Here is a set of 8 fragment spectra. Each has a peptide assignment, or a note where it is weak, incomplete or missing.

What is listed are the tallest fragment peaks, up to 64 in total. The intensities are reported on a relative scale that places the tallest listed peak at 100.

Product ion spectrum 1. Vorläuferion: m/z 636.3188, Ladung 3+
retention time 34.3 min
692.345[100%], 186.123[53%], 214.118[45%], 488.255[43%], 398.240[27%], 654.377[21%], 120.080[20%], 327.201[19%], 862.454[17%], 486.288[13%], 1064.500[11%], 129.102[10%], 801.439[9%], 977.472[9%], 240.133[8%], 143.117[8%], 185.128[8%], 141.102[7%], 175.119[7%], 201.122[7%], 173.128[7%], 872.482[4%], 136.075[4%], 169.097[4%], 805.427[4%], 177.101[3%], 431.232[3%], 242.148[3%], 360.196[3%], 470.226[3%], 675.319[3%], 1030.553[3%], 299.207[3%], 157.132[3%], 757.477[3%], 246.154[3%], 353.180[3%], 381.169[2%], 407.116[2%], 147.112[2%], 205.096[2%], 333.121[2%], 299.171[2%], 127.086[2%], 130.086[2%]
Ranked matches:
#1 NVIAIGAGM(ox)SDGIGFGANAR (almost certain)
Backbone bonds with an ion: 13 of 19
Fragment ions: {"175.119": "y1", "246.154": "y2", "360.196": "y3", "431.232": "y4", "488.255": "y5", "692.345": "y7", "805.427": "y8", "862.454": "y9", "977.472": "y10", "1064.500": "y11", "214.118": "b2", "327.201": "b3", "398.240": "b4", "675.319": "y7-NH3", "186.123": "a2", "299.207": "a3", "157.132": "int. IA-CO", "177.101": "int. GF-CO", "185.128": "int. IA", "205.096": "int. GF", "242.148": "int. AIG", "299.171": "int. IGAG", "333.121": "int. GAGM(ox)", "120.080": "immonium F"}

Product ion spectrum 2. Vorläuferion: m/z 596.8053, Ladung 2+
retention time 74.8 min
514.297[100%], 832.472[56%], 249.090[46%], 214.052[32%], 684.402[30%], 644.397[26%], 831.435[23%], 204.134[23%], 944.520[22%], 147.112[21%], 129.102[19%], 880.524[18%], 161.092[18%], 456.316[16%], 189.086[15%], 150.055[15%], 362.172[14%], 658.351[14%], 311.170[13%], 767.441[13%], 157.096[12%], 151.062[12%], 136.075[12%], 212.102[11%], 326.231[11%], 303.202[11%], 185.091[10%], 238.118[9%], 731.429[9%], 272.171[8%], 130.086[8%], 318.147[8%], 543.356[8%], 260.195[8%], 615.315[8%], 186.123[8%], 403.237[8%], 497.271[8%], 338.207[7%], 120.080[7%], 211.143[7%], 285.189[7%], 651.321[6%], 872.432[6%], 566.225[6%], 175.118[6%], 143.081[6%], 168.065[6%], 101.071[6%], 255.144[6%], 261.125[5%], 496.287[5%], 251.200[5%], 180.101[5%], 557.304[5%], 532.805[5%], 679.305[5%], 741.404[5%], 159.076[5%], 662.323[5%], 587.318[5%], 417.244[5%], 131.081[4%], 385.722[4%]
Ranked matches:
#1 TM(ox)IM(ox)GIPNVGK (almost certain)
Backbone bonds with an ion: 9 of 10
Fragment ions: {"147.112": "y1", "204.134": "y2", "303.202": "y3", "417.244": "y4", "514.297": "y5", "684.402": "y7", "831.435": "y8", "944.520": "y9", "249.090": "b2", "362.172": "b3", "566.225": "b5", "129.102": "y1-H2O", "130.086": "y1-NH3", "186.123": "y2-H2O", "285.189": "y3-H2O", "497.271": "y5-NH3", "767.441": "y8-CH4SO", "880.524": "y9-CH4SO", "185.091": "b2-CH4SO", "615.315": "b6-CH4SO", "311.170": "int. PNV", "318.147": "int. IM(ox)G"}

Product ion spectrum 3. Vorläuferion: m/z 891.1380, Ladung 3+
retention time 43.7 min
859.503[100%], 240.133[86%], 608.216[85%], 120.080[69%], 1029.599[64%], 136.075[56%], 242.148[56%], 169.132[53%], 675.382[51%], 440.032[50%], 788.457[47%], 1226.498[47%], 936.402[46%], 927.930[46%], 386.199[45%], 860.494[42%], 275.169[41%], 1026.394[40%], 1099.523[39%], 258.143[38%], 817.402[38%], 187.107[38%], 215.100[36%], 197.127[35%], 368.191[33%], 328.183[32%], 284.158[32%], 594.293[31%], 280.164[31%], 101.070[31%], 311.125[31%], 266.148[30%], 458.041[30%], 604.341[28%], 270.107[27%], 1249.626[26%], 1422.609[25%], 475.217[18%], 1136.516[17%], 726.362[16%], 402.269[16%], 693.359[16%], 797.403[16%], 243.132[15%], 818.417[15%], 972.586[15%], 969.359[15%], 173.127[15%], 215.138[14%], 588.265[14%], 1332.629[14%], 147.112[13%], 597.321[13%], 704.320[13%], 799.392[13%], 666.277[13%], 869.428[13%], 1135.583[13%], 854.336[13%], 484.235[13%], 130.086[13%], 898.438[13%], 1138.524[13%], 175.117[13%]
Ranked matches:
#1 GSLQPGDTIIEATSGNTGIALAMAAAIK (highly likely)
Backbone bonds with an ion: 11 of 27
Fragment ions: {"147.112": "y1", "402.269": "y4", "604.341": "y6", "675.382": "y7", "788.457": "y8", "859.503": "y9", "972.586": "y10", "1029.599": "y11", "258.143": "b3", "386.199": "b4", "869.428": "b9", "130.086": "y1-NH3", "240.133": "b3-H2O", "368.191": "b4-H2O", "242.148": "int. GIA", "270.107": "int. PGD", "484.235": "int. PGDTI", "597.321": "int. PGDTII", "101.070": "immonium Q"}

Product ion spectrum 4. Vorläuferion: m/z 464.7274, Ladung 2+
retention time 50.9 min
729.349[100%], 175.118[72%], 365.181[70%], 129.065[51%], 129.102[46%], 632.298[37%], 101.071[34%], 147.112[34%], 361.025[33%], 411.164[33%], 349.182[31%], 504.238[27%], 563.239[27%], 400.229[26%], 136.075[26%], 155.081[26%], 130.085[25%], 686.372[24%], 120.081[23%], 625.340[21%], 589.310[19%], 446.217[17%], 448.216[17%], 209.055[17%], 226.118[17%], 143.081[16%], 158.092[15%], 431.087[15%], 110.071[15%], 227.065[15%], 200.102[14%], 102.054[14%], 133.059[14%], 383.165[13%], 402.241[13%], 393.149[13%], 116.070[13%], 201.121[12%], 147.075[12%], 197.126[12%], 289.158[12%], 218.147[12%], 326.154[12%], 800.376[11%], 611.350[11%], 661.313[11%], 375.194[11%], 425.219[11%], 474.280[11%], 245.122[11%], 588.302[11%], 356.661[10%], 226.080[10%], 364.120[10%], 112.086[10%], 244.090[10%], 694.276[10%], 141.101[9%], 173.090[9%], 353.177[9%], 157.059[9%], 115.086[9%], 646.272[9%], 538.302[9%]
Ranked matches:
#1 GAAPQEAER (almost certain)
Backbone bonds with an ion: 6 of 8
Fragment ions: {"175.118": "y1", "375.194": "y3", "504.238": "y4", "632.298": "y5", "729.349": "y6", "365.181": "y6++", "129.065": "b2", "200.102": "b3", "158.092": "y1-NH3", "356.661": "y6-NH3++", "101.071": "a2", "102.054": "immonium E", "112.086": "immonium R-NH3"}

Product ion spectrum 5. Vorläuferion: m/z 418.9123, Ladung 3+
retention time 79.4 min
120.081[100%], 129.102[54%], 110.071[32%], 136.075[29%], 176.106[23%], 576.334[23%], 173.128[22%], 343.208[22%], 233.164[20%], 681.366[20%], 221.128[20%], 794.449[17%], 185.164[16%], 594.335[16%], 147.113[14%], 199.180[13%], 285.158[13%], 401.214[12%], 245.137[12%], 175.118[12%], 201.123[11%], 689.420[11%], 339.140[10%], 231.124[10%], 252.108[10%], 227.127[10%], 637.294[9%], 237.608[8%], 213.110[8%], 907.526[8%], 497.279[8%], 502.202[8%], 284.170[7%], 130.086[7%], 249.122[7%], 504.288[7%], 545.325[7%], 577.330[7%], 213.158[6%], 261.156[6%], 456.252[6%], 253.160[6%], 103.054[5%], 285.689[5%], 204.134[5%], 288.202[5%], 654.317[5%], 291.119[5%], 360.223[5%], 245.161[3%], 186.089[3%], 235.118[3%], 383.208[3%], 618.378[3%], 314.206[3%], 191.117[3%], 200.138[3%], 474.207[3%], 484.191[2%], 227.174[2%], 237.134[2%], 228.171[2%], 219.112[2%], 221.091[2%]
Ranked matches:
#1 FTVLISPHVNK (almost certain)
Backbone bonds with an ion: 9 of 10
Fragment ions: {"147.113": "y1", "261.156": "y2", "360.223": "y3", "497.279": "y4", "594.335": "y5", "681.366": "y6", "794.449": "y7", "907.526": "y8", "249.122": "b2", "129.102": "y1-H2O", "130.086": "y1-NH3", "545.325": "y10-H2O++", "221.128": "a2", "314.206": "int. TVL", "110.071": "immonium H", "120.081": "immonium F"}

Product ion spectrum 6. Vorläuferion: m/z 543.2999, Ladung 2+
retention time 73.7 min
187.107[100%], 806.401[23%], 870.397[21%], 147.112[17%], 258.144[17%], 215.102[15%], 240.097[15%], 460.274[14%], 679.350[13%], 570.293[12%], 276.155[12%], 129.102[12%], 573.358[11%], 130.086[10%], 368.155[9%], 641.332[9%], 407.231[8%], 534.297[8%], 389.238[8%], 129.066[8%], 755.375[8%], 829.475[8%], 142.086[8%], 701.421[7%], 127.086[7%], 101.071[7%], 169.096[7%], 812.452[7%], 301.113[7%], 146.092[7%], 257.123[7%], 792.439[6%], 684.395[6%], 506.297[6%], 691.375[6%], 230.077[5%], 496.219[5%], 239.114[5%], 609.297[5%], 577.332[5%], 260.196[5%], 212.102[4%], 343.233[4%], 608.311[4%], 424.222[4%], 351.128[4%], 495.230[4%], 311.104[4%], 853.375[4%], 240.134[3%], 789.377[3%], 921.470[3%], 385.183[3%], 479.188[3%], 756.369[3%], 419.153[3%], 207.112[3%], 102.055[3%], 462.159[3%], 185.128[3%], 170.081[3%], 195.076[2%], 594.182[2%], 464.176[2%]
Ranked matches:
#1 QQQQLAIEK (almost certain)
Backbone bonds with an ion: 7 of 8
Fragment ions: {"147.112": "y1", "276.155": "y2", "389.238": "y3", "460.274": "y4", "573.358": "y5", "701.421": "y6", "829.475": "y7", "257.123": "b2", "385.183": "b3", "129.102": "y1-H2O", "130.086": "y1-NH3", "258.144": "y2-H2O", "684.395": "y6-NH3", "812.452": "y7-NH3", "239.114": "b2-H2O", "240.097": "b2-NH3", "368.155": "b3-NH3", "495.230": "b4-H2O", "608.311": "b5-H2O", "609.297": "b5-NH3", "679.350": "b6-H2O", "792.439": "b7-H2O", "921.470": "b8-H2O", "101.071": "a1", "534.297": "parent-H2O++", "102.055": "immonium E"}

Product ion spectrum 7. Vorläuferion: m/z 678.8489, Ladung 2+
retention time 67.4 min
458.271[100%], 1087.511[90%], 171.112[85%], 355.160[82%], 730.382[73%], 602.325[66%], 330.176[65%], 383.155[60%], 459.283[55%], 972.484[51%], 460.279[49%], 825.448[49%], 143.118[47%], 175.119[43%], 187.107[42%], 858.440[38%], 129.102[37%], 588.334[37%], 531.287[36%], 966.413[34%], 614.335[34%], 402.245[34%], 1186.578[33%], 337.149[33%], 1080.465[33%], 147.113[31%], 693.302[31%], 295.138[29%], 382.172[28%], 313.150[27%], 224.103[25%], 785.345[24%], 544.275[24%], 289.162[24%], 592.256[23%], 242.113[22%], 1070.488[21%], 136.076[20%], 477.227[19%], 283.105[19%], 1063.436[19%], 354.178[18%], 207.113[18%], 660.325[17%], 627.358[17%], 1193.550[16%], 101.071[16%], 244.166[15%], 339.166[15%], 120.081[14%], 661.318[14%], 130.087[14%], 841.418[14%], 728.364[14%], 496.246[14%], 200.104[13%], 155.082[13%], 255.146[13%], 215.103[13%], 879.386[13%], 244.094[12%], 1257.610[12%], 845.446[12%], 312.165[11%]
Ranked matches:
#1 VAVDNQQAELNR (almost certain)
Backbone bonds with an ion: 11 of 11
Fragment ions: {"175.119": "y1", "289.162": "y2", "402.245": "y3", "531.287": "y4", "602.325": "y5", "730.382": "y6", "858.440": "y7", "972.484": "y8", "1087.511": "y9", "1186.578": "y10", "1257.610": "y11", "171.112": "b2", "841.418": "y7-NH3", "1070.488": "y9-NH3", "143.118": "a2", "101.071": "immonium Q"}

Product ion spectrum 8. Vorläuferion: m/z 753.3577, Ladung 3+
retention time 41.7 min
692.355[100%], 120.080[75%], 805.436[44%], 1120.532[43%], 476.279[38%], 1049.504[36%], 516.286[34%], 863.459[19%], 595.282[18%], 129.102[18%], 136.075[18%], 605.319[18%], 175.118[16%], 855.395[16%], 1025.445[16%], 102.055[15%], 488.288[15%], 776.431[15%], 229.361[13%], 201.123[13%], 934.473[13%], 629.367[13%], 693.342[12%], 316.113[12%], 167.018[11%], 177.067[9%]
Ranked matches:
#1 FATEGMM(ox)QILADELSESTIR (about even)
#2 FATEGM(ox)MQILADELSESTIR (about even)
The site of the modification is ambiguous.
Fragment ions (first sequence): {"175.118": "y1", "476.279": "y4", "605.319": "y5", "692.355": "y6", "805.436": "y7", "934.473": "y8", "1049.504": "y9", "1120.532": "y10", "1025.445": "b9", "201.123": "int. LS", "316.113": "int. ADE", "102.055": "immonium E", "120.080": "immonium F"}

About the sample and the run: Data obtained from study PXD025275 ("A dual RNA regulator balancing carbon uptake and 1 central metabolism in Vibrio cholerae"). The sample originates from Vibrio cholerae O1 biovar El Tor str. N16961. Sample conditions: material: cell lysate immunoprecipitate; genotype: wild type with SPA-tagged vcdP over-expression plasmid; treatment: anti-FLAG pull-down; medium: LB; time: mid-log phase. Enzyme used for proteolysis: trypsin. Precursors were fragmented using HCD; instrument: Q Exactive Plus.